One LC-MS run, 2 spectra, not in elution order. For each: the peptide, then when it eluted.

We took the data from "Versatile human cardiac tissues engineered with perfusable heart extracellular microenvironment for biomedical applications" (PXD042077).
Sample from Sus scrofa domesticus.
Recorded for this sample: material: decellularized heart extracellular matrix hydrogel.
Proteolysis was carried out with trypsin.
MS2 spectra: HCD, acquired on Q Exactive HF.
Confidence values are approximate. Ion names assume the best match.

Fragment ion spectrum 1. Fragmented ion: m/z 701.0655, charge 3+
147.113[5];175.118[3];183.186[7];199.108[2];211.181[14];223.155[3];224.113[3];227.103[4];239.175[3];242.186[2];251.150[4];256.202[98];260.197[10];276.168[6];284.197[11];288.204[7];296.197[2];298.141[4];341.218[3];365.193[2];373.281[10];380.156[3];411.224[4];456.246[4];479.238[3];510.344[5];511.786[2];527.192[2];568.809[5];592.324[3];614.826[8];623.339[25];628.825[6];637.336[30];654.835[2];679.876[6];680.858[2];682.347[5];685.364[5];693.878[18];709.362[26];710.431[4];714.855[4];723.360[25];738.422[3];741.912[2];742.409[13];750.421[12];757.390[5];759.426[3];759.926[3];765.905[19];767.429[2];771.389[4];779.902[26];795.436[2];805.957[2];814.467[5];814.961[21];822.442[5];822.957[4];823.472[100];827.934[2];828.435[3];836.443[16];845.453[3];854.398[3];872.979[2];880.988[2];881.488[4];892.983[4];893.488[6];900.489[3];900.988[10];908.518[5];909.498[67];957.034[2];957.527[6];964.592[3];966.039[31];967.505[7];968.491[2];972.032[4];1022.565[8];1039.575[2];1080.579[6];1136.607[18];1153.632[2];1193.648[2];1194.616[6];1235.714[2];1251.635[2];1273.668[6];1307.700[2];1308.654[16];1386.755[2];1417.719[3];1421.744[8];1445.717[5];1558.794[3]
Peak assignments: 147.113: y(1)+, 260.197: y(2)+, 373.281: y(3)+, 510.344: y(4)+, 738.422: y(6)+, 964.592: y(8)+, 1235.714: y(10)+, 710.431: y(12)++, 823.472: y(14)++, 880.988: y(15)++, 909.498: y(16)++, 966.039: y(17)++, 284.197: b(2)+, 341.218: b(3)+, 456.246: b(4)+, 682.347: b(6)+, 1022.565: b(9)+, 511.786: b(9)++, 242.186: y(2)-H2O+, 814.467: y(14)-H2O++, 814.961: y(14)-NH3++, 900.489: y(16)-H2O++, 900.988: y(16)-NH3++, 957.034: y(17)-H2O++, 957.527: y(17)-NH3++, 256.202: a(2)+, 199.108: internal-PE-CO, 223.155: internal-HI-CO, 227.103: internal-PE, 251.150: internal-HI, 298.141: internal-PEA, 365.193: internal-NHI, 411.224: internal-PEAL, 479.238: internal-LNNH, 881.488: y(15)++ isotope
Hits:
* [Carbamidomethyl]-ILGDPEALRDLLNNHILK, 0.85
* other, 0.15
Eluted at 43.5 min

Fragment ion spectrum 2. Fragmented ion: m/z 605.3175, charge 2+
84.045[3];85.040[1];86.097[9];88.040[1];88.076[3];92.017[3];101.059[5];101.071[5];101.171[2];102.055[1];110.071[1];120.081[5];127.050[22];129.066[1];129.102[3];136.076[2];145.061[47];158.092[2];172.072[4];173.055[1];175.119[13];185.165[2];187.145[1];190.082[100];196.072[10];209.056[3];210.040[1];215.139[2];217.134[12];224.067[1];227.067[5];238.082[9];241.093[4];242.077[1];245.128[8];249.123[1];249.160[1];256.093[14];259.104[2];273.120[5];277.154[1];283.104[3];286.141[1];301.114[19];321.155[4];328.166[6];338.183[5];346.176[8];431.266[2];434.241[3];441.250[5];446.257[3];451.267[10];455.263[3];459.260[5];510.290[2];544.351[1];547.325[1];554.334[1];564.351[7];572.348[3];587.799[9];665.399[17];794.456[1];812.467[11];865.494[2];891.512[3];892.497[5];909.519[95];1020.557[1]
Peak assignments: 175.119: y(1)+, 338.183: y(2)+, 451.267: y(3)+, 564.351: y(4)+, 665.399: y(5)+, 812.467: y(6)+, 909.519: y(7)+, 455.263: y(7)++, 173.055: b(1)+, 301.114: b(2)+, 158.092: y(1)-NH3+, 321.155: y(2)-NH3+, 434.241: y(3)-NH3+, 547.325: y(4)-NH3+, 794.456: y(6)-H2O+, 891.512: y(7)-H2O+, 892.497: y(7)-NH3+, 446.257: y(7)-H2O++, 1020.557: y(8)-NH3+, 510.290: y(8)-H2O++, 283.104: b(2)-H2O+, 145.061: a(1)+, 273.120: a(2)+, 187.145: internal-TI-CO, 215.139: internal-TI, 217.134: internal-PF-CO, 245.128: internal-PF, 249.123: internal-FT, 249.160: internal-LY-CO, 277.154: internal-LY, 328.166: internal-PFT-H2O, 346.176: internal-PFT, 459.260: internal-PFTI, 572.348: internal-PFTIL, 84.045: imm. Q-NH3, 86.097: imm. L/I, 88.040: imm. D, 101.071: imm. Q, 120.081: imm. F, 136.076: imm. Y
Hits:
* [Carbamidomethyl]-DQPFTILYR, 0.90
Eluted at 42.9 min